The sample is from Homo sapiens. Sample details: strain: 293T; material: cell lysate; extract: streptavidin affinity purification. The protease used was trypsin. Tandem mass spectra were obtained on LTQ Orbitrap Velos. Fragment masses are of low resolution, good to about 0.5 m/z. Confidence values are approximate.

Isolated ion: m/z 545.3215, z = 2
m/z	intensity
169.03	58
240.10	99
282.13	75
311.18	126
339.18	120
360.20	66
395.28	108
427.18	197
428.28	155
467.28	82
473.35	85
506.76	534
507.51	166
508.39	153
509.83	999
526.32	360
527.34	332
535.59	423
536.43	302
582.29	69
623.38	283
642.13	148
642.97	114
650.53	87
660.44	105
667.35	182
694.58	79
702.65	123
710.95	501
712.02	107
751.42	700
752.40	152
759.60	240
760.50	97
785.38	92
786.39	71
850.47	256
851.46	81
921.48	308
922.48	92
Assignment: APAVQDLLTR[Label:13C(6)]
Probability: 99%
Modified residues: a heavy SILAC label on R10
Calculated mass: 1088.6285 Da
Mass error: -0.1 ppm
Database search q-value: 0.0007
Source protein: Midasin (MDN1, Q9NU22)
Residues: 3340-3349
Taxon: Homo sapiens
Explained peaks: 169.03: b2; 240.10: b3; 282.13: y2; 311.18: a4; 339.18: b4; 395.28: y3; 467.28: b5; 509.83: y9++; 582.29: b6; 623.38: y5; 667.35: a7; 751.42: y6; 752.40: y6 M+1; 850.47: y7; 851.46: y7 M+1; 921.48: y8; 922.48: y8 M+1